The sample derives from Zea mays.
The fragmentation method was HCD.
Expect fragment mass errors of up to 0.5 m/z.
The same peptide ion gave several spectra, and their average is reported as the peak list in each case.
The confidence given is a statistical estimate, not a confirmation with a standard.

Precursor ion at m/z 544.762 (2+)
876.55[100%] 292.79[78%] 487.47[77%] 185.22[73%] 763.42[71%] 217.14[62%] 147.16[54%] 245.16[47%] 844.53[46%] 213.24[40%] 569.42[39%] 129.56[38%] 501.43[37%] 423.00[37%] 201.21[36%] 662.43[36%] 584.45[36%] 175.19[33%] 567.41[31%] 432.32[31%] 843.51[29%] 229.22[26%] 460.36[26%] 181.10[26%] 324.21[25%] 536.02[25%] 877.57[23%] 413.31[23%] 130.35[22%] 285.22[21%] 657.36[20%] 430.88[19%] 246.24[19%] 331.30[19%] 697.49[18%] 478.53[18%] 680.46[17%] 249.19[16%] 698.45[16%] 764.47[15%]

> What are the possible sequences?
1. DEFQHWVK 0.99

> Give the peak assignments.
| m/z | ion |
|---|---|
| 147.16 | y_1 |
| 246.24 | y_2 |
| 432.32 | y_3 |
| 569.42 | y_4 |
| 285.22 | y_4^2 |
| 697.49 | y_5 |
| 844.53 | y_6 |
| 423.00 | y_6^2 |
| 487.47 | y_7^2 |
| 245.16 | b_2 |
| 657.36 | b_5 |
| 843.51 | b_6 |
| 229.22 | y_2-17 |
| 680.46 | y_5-17 |
| 478.53 | y_7-18^2 |
| 217.14 | a_2 |
| 536.02 | p-18^2 |

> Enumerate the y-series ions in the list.
y1, y2, y3, y4, y5, y6 and y7.

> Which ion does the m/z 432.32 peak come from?
m/z 432.32 represents y_3, namely the last 3 residues (WVK), charge 1+.

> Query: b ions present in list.
b2, b5 and b6.